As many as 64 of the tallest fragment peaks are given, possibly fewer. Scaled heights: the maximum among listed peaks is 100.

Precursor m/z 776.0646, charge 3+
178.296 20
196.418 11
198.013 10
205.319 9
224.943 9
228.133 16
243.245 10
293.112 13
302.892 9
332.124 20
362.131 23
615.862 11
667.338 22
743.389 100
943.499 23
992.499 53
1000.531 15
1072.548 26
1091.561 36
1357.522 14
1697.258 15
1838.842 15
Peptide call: (+57.02)-LGPGGLDPVEVYESLPEELQK (confidence 0.40) or none of these (confidence 0.60)
Measured neutral mass: 2325.172 Da
Explained peaks:
178.296 20 unassigned
196.418 11 unassigned
198.013 10 unassigned
205.319 9 unassigned
224.943 9 unassigned
228.133 16 b2
243.245 10 unassigned
293.112 13 internal YE
302.892 9 unassigned
332.124 20 unassigned
362.131 23 unassigned
615.862 11 unassigned
667.338 22 b7
743.389 100 y6
943.499 23 y8
992.499 53 b10
1000.531 15 unassigned
1072.548 26 y9
1091.561 36 b11
1357.522 14 unassigned
1697.258 15 unassigned
1838.842 15 unassigned

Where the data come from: The sample analysed here came from Homo sapiens. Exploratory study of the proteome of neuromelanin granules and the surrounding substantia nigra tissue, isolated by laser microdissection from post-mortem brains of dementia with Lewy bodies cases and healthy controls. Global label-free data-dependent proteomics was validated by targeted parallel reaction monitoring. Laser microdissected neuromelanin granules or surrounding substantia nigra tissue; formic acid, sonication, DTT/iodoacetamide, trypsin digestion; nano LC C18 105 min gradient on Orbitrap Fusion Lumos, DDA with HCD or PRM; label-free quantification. The sample was digested using trypsin. Instrument used: Orbitrap Fusion Lumos. Fragmentation used: HCD.